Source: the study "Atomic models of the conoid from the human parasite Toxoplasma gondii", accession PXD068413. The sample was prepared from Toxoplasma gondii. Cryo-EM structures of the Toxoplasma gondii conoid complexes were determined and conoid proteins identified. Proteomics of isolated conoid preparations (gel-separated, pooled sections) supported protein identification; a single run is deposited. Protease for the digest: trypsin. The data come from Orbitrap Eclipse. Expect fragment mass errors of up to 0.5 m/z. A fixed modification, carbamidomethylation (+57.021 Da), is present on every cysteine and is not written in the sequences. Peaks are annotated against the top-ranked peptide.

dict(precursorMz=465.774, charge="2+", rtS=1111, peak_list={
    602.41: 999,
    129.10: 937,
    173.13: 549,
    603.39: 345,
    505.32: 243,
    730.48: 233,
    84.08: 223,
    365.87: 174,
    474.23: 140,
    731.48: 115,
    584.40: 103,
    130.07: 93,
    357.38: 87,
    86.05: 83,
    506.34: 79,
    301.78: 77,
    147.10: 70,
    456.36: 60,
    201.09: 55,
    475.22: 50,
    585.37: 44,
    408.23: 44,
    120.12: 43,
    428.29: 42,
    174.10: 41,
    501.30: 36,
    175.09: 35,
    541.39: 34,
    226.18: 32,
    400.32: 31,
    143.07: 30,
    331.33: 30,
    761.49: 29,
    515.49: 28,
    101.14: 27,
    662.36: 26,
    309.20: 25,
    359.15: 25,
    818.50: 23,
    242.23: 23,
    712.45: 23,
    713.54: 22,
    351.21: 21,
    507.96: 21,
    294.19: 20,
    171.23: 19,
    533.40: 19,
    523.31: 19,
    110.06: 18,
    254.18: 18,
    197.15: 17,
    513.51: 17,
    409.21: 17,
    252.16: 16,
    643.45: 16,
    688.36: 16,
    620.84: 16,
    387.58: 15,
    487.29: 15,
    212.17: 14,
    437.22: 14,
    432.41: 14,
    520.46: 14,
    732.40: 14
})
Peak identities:
y1+ +K: 147.10
y2+ +F: 294.19
y3+ +G: 351.21
y5+ +PG: 505.32
y6+ +P: 602.41
y6++: 301.78
y7+ +K: 730.48
y7++: 365.87
b2+ +SI: 201.09
b5+ +KPP: 523.31
y1-H2O+: 129.10
y7-H2O+: 712.45
a2+: 173.13
imm L/I: 86.05
imm F: 120.12
y6+ M+1: 603.39
y7+ M+1: 731.48
Top hit: SIKPPGGFK (prob. 0.99)
Molecular formula: C44H71N11O11
Calculated monoisotopic mass: 929.5335 Da
Share of listed intensity explained: 69%
Bonds covered: 7 of 8
Taxon: Toxoplasma gondii
Neutral mass: 929.533 Da